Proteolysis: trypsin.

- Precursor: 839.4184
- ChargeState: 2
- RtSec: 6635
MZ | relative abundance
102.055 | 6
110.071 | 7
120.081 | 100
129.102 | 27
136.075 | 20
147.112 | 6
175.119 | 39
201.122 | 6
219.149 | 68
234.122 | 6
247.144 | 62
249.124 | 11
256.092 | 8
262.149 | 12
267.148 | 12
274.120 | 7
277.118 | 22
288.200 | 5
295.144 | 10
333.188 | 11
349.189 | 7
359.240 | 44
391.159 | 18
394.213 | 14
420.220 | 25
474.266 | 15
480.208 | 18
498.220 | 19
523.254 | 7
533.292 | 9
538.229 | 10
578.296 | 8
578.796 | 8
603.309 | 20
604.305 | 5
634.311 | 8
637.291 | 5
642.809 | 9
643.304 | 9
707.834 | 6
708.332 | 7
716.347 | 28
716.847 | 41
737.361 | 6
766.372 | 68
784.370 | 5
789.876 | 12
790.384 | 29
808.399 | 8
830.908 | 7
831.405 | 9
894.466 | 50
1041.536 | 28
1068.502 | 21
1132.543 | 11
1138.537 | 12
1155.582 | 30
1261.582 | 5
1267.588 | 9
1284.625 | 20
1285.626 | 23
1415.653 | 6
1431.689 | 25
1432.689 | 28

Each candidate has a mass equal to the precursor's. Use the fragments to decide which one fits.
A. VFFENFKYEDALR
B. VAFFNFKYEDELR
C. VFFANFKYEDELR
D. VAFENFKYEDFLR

VFFENFKYEDALR (A).

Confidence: 0.99
Matched peaks:
* 102.06 = immonium E
* 120.08 = immonium F
* 136.08 = immonium Y
* 175.12 = y1
* 219.15 = a2
* 247.14 = b2
* 249.12 = internal FE-CO
* 267.15 = internal FF-CO
* 277.12 = internal FE
* 288.20 = y2
* 295.14 = internal FF
* 359.24 = y3
* 391.16 = internal FEN
* 394.21 = b3
* 474.27 = y4
* 523.25 = b4
* 538.23 = internal FFEN
* 578.30 = y9++
* 578.80 = y9++ iso1
* 603.31 = y5
* 637.29 = b5
* 642.81 = y10++
* 707.83 = y11-NH3++
* 708.33 = y11-NH3++ iso1
* 716.35 = y11++
* 716.85 = y11++ iso1
* 766.37 = y6
* 784.37 = b6
* 789.88 = y12++
* 830.91 = precursor-NH3++
* 831.41 = precursor-NH3++ iso1
* 894.47 = y7
* 1041.54 = y8
* 1155.58 = y9
* 1267.59 = y10-NH3
* 1284.63 = y10
* 1285.63 = y10 iso1
* 1431.69 = y11
* 1432.69 = y11 iso1